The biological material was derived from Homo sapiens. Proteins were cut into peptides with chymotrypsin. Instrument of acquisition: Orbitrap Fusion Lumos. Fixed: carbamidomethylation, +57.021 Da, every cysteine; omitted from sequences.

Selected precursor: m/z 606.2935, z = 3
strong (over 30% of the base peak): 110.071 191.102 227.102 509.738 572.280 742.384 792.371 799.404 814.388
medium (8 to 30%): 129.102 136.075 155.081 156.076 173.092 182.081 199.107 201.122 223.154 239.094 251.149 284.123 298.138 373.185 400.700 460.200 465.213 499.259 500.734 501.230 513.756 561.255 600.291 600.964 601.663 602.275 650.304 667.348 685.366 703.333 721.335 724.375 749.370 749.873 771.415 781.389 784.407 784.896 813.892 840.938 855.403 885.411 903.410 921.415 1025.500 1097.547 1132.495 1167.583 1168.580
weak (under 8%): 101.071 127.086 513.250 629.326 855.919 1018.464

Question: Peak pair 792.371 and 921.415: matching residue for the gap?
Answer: The residue mass of glutamate (E) is 129.043, which matches the gap of 129.044.

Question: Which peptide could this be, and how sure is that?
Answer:
* ESRAQLGGPEAAKSDETA, high

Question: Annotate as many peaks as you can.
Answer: 191.102 (y2), 650.304 (y6), 721.335 (y7), 792.371 (y8), 921.415 (y9), 1018.464 (y10), 509.738 (y10²⁺), 1132.495 (y12), 373.185 (b3), 572.280 (b5), 685.366 (b6), 742.384 (b7), 799.404 (b8), 1025.500 (b10), 513.250 (b10²⁺), 1167.583 (b12), 749.370 (b15²⁺), 813.892 (b16²⁺), 173.092 (y2-H2O), 703.333 (y7-H2O), 903.410 (y9-H2O), 500.734 (y10-H2O²⁺), 501.230 (y10-NH3²⁺), 667.348 (b6-H2O), 724.375 (b7-H2O), 781.389 (b8-H2O), 855.403 (b17-H2O²⁺), 771.415 (a8), 600.291 (prec-H2O³⁺), 127.086 (GP-CO internal), 155.081 (GP internal), 199.107 (PE-CO internal), 227.102 (PE internal), 284.123 (GPE internal), 298.138 (PEA internal), 460.200 (KSDE internal), 101.071 (Q immonium), 513.756 (b10²⁺ 13C), 749.873 (b15²⁺ 13C), 814.388 (b16²⁺ 13C), 1168.580 (b12 13C)